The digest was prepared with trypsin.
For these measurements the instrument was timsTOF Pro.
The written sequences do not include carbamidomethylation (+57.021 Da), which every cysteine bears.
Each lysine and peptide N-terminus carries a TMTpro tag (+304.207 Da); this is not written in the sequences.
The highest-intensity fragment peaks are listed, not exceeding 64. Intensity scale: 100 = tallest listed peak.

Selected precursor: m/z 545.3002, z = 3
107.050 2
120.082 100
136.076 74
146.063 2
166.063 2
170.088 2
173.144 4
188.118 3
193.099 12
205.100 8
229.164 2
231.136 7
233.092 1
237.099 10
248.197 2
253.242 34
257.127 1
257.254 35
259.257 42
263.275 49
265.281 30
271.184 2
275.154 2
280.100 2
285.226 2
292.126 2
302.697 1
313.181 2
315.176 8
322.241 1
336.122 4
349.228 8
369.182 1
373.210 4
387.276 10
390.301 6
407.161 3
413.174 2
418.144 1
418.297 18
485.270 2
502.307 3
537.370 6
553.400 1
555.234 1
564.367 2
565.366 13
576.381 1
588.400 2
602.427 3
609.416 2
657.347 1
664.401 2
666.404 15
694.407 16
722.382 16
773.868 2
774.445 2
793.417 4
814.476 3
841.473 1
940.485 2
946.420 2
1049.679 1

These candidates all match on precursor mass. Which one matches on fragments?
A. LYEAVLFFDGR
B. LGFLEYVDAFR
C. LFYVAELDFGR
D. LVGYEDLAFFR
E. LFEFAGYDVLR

E

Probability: 99%
Fragment ions:
imm. F	120.08
imm. Y	136.08
b1	418.30
b3	694.41
y6	722.38
a3	666.40
b2	565.37
y3	387.28
a2	537.37
a1	390.30
y7	793.42
y8	940.49
y4-NH3	485.27
internal AGY	292.13
b4	841.47